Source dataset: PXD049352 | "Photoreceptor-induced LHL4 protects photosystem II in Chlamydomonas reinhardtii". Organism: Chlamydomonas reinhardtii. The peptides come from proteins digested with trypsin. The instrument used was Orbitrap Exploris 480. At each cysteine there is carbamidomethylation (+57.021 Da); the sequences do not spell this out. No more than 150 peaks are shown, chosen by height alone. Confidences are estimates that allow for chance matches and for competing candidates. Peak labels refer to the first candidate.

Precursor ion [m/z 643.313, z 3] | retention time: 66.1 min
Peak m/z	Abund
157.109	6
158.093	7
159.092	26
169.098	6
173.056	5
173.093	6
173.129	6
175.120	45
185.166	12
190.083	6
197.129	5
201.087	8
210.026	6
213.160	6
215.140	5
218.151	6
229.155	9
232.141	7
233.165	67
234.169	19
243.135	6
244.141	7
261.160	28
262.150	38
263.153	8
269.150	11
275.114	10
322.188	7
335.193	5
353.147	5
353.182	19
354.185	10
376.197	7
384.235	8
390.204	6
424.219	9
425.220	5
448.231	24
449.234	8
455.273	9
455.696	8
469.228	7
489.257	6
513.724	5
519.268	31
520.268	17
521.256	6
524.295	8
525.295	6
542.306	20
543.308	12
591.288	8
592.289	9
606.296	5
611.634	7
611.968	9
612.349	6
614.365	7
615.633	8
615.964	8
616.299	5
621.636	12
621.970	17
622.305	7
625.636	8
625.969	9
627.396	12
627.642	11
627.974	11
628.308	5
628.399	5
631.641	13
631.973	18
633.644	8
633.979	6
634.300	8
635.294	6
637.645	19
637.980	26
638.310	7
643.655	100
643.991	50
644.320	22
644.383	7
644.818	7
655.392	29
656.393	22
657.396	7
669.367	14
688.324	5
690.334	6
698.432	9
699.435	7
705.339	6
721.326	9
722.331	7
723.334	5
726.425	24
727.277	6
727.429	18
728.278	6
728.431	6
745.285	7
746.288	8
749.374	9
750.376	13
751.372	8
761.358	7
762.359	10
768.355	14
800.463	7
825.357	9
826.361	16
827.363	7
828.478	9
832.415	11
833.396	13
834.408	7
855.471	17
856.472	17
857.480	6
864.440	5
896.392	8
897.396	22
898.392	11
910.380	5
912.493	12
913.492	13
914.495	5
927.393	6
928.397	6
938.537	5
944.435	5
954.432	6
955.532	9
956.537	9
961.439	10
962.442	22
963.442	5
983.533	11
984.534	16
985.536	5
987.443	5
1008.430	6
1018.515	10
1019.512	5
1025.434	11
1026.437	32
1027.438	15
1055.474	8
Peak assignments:
157.11  y1-H2O
158.09  y1-NH3
159.09  immonium W
175.12  y1
244.14  y2-H2O
262.15  y2
263.15  y2 M+1
384.24  b3
448.23  y3
449.23  y3 M+1
455.27  b4
519.27  y4
520.27  y4 M+1
524.30  b5-H2O
542.31  b5
543.31  b5 M+1
627.40  a6
637.65  parent-NH3³⁺
637.98  parent-NH3³⁺ M+1
638.31  parent-NH3³⁺ M+2
655.39  b6
656.39  b6 M+1
657.40  b6 M+2
698.43  a7
699.44  a7 M+1
705.34  b14²⁺
726.43  b7
727.28  y6-H2O
727.43  b7 M+1
728.28  y6-H2O M+1
728.43  b7 M+2
745.29  y6
855.47  b8
856.47  b8 M+1
857.48  b8 M+2
912.49  b9
913.49  b9 M+1
914.50  b9 M+2
927.39  y8-H2O
928.40  y8-H2O M+1
955.53  a10
956.54  a10 M+1
983.53  b10
Peptide candidates: {"RVQASLAEGASLSDAWSR + an aluminium ion in place of three protons (+23.958 Da) (site open)": "strong, 90%"}
Precursor neutral mass: 1926.917 Da